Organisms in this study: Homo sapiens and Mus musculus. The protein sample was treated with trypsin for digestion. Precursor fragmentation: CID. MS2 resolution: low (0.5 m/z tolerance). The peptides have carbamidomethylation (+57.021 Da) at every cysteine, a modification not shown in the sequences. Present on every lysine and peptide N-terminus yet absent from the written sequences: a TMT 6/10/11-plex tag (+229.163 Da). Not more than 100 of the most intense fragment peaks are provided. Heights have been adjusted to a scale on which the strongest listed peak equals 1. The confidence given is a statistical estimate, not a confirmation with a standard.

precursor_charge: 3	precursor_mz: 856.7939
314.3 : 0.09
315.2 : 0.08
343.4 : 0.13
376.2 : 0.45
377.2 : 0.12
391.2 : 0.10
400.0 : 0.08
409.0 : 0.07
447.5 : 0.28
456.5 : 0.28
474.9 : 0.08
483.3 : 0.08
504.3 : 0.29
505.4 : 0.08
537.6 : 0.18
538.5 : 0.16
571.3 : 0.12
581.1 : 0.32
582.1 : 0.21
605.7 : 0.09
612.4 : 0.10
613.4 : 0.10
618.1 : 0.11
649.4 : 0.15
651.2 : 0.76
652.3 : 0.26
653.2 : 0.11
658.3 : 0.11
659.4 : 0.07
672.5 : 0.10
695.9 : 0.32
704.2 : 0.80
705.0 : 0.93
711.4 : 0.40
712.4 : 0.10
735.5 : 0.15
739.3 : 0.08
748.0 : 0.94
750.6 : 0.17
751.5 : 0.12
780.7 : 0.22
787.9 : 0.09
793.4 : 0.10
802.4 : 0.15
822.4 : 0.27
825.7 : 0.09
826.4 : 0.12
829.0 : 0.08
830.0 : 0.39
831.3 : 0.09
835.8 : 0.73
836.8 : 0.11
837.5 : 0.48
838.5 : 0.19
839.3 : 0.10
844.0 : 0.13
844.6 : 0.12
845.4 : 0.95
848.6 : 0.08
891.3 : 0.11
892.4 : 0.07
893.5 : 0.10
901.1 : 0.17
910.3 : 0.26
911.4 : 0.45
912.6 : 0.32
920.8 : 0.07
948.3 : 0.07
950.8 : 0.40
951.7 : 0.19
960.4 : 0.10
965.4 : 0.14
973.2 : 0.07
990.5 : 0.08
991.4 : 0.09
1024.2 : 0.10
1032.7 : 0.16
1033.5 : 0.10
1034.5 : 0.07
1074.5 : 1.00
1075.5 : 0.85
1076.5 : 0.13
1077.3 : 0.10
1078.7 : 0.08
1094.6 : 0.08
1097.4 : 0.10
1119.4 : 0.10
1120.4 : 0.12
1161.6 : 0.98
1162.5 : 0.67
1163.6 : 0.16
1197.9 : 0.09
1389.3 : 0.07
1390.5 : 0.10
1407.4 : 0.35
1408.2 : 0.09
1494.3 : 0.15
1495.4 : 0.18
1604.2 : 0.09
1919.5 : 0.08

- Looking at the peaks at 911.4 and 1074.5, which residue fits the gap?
  The spacing of 163.1 matches tyrosine (Y), whose residue mass is 163.1.

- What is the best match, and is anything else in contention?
  LPTAVSLYSPTDEQSVM[Oxidation]QK (confidence 99%)

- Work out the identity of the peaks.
  y1 at 376.2; y1 iso1 at 377.2; y6++ at 483.3; y2 at 504.3; y2 iso1 at 505.4; b9++ at 581.1; b4 at 612.4; y3 at 651.2; y3 iso1 at 652.3; y10++ at 704.2; b5 at 711.4; b5 iso1 at 712.4; y11++ at 748.0; b13-H2O++ at 793.4; b13++ at 802.4; y5 at 837.5; y5 iso1 at 838.5; b7-H2O at 893.5; b15-H2O++ at 901.1; b15++ at 910.3; b7 at 911.4; y6-NH3 at 948.3; y6 at 965.4; b8 at 1074.5; b8 iso1 at 1075.5; y7 at 1094.6; b18++ at 1097.4; b9 at 1161.6; b9 iso1 at 1162.5; y10 at 1407.4; y10 iso1 at 1408.2

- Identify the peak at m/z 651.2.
  m/z 651.2 = y3; the last 3 residues (MQK), charge 1+.